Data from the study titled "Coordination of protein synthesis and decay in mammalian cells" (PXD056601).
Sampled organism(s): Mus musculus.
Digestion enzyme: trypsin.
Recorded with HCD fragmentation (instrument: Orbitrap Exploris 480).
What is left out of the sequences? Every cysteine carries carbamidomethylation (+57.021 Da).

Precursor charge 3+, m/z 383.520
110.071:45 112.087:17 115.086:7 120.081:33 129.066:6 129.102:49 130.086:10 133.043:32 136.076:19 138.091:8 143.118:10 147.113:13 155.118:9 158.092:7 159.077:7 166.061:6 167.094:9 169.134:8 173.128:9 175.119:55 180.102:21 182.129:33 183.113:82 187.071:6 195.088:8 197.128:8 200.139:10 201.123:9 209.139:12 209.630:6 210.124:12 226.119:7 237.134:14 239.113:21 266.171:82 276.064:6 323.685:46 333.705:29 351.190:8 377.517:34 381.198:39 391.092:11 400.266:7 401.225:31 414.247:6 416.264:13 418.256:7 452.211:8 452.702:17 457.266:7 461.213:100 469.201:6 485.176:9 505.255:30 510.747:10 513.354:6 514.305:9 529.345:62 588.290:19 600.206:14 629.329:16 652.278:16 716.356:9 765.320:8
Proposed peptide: QVCDDISRR
Probability: 99%
Modifications: only the fixed ones | Cleavages seen: 7 of 8 | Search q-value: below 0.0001 | Protein match: Steroid receptor RNA activator 1 (Sra1, Q80VJ2) | Location: 118-126 | Observed mass: 1147.538 Da
Annotation: 461.213 = y7 2+, 183.113 = int(IS-H2O), 266.171 = y4 2+, 175.119 = y1, 323.685 = y5 2+, 381.198 = y6 2+, 377.517 = prec-H2O 3+, 133.043 = imm. C(cam), 401.225 = y3-NH3, 452.702 = y7-NH3 2+, 112.087 = imm. R-NH3, 600.206 = b5-H2O, 210.124 = b2-H2O, 391.092 = int(CDD), 510.747 = y8 2+, 200.139 = a2, 173.128 = int(IS-CO), 201.123 = int(IS), 514.305 = y4-NH3, 485.176 = b4-H2O, 452.211 = y7-H2O 2+, 158.092 = y1-NH3, 418.256 = y3, 276.064 = int(CD), 209.630 = y3 2+